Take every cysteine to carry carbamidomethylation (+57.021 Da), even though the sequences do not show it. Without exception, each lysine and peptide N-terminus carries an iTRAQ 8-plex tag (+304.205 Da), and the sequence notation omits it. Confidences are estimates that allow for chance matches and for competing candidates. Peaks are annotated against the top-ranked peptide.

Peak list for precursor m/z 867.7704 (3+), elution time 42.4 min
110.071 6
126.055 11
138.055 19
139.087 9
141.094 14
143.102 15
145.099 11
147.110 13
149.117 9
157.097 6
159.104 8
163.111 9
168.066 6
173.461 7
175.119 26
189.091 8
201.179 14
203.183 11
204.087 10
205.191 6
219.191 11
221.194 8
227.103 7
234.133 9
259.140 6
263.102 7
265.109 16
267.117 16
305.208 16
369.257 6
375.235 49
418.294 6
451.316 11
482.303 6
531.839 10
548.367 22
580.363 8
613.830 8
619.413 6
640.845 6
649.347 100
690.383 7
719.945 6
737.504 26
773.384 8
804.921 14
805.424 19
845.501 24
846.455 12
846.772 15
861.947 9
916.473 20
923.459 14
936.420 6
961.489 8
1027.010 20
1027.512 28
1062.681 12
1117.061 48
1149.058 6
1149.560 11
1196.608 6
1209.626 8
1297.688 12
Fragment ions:
| m/z | ion |
|---|---|
| 175.119 | y1+ +R |
| 375.235 | y3+ +VT |
| 690.383 | y6+ +VTD |
| 916.473 | y8+ +PE |
| 613.830 | y11++ +PGR |
| 1297.688 | y12+ +A |
| 649.347 | y12++ |
| 804.921 | y15++ +PVD |
| 861.947 | y16++ +N |
| 961.489 | y18++ +AQ |
| 1027.010 | y19++ +M |
| 259.140 | y2-NH3+ |
| 1209.626 | y11-NH3+ |
| 805.424 | y15++ iso1 |
| 1027.512 | y19++ iso1 |
Likeliest peptide: PM(ox)MAQNPVDAPGRPEVTDVTR, tentative, 60% or PMM(ox)AQNPVDAPGRPEVTDVTR, speculative, 20% or P(ox)MMAQNPVDAPGRPEVTDVTR, speculative, 15%
Precursor neutral mass: 2600.289 Da

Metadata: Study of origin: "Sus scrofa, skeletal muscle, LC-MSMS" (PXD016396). Sample: Sus scrofa domesticus. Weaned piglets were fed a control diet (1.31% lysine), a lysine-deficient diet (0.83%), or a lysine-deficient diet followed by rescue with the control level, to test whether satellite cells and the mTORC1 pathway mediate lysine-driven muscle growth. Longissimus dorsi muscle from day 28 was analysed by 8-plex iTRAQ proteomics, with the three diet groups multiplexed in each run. Conditions of this sample: run type: fraction series; strain: Duroc x Landrace x Large White crossbred; material: longissimus dorsi skeletal muscle; multiplexed diets: control (1.31% lysine), lysine deficiency (0.83% lysine), lysine rescue, pooled reference; fraction: 14. Protein cleavage by trypsin. Mass spectrometer: Orbitrap Fusion. Fragmentation method: HCD.